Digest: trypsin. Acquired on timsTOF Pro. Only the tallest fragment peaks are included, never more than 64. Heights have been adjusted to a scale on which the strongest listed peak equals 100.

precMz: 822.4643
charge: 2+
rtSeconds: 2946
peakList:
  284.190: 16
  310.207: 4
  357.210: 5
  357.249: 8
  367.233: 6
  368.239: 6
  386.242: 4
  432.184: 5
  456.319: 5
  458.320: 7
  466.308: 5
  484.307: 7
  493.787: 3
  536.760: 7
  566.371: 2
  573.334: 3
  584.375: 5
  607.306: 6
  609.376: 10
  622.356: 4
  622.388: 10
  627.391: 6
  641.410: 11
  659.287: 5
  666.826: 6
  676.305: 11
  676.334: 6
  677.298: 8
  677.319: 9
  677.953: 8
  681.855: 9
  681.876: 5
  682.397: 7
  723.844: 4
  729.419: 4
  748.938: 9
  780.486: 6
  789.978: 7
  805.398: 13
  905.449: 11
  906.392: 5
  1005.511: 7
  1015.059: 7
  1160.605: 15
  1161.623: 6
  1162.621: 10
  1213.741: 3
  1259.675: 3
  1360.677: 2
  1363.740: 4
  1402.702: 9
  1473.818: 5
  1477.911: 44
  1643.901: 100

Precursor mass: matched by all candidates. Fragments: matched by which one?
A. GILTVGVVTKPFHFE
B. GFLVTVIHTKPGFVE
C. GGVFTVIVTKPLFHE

Option A. The b and y ions that match come to 8 for A, 1 for B and 2 for C.

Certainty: very strong
Peak labels: b4-H2O = 367.233 | y3 = 432.184 | a5 = 456.319 | b5-H2O = 466.308 | b5 = 484.307 | b7-H2O = 622.388 | y5 = 676.305 | b14++ = 748.938 | y7 = 905.449 | y10 = 1160.605 | y11 = 1259.675 | y13 = 1473.818 | p = 1643.901